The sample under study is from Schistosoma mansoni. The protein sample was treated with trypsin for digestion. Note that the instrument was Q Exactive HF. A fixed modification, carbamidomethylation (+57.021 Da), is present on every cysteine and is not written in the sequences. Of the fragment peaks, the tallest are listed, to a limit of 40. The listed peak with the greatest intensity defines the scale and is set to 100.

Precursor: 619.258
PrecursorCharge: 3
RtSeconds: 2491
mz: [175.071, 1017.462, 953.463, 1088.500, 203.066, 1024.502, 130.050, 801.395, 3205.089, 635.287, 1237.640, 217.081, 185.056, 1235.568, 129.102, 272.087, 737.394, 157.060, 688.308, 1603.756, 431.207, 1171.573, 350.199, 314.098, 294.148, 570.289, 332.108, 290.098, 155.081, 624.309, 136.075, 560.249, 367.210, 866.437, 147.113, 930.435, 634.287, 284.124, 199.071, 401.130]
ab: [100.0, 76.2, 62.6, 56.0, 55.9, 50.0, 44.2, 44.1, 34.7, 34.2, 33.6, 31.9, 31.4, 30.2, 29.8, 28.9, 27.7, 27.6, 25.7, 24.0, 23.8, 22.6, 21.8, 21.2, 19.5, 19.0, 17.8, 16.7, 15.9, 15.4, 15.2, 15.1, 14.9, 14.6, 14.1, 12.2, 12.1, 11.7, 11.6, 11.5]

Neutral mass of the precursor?
1854.752 Da [(m/z − 1.00728) × 3].

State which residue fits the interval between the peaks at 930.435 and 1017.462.
A residue mass of 87.032, that of serine (S), matches the observed gap of 87.027.

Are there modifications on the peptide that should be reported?
Yes. Modification list: oxidation on M15.

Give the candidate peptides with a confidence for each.
DSSDSEFASEIQEHM[+15.9949]K
Confidence: confident

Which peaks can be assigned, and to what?
147.113 [y1], 294.148 [y2], 431.207 [y3], 560.249 [y4], 688.308 [y5], 801.395 [y6], 930.435 [y7], 1017.462 [y8], 1088.500 [y9], 1235.568 [y10], 203.066 [b2], 290.098 [b3], 129.102 [y1-H2O], 367.210 [y3-CH4SO], 624.309 [y5-CH4SO], 737.394 [y6-CH4SO], 866.437 [y7-CH4SO], 953.463 [y8-CH4SO], 1024.502 [y9-CH4SO], 1171.573 [y10-CH4SO], 185.056 [b2-H2O], 272.087 [b3-H2O], 175.071 [a2], 199.071 [SE-H2O internal], 217.081 [SE internal], 314.098 [DSE-H2O internal], 332.108 [DSE internal]